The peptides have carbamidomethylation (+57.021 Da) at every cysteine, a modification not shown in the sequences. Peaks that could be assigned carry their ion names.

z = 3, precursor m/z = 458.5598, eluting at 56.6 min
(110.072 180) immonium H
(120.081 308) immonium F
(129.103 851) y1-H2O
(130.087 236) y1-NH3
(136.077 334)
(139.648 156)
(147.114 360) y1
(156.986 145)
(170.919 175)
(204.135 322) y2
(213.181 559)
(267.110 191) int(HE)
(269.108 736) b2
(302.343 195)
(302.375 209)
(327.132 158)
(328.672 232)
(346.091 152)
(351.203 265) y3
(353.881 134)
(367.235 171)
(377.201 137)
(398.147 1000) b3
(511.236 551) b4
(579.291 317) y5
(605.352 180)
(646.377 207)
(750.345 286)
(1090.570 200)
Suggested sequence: MHELIGNNNFGK
Probability: 99%
Molecular formula: C59H92N18O18S; Calculated monoisotopic mass: 1372.6558 Da; Precursor mass error: +1.3 ppm; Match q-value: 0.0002; Source protein: Large ribosomal subunit protein mL49 (IMG2, P25642); Location: 52-63; Protein's organism: Saccharomyces cerevisiae

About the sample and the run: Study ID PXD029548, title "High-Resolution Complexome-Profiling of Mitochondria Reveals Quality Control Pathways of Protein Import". In terms of species, the sample is from Saccharomyces cerevisiae. Conditions of this sample: material: isolated mitochondria; extract: digitonin-solubilised protein complexes, blue native gel slice; fraction: gel slice 113. The enzyme used for digestion was trypsin. Instrument: Orbitrap Exploris 480.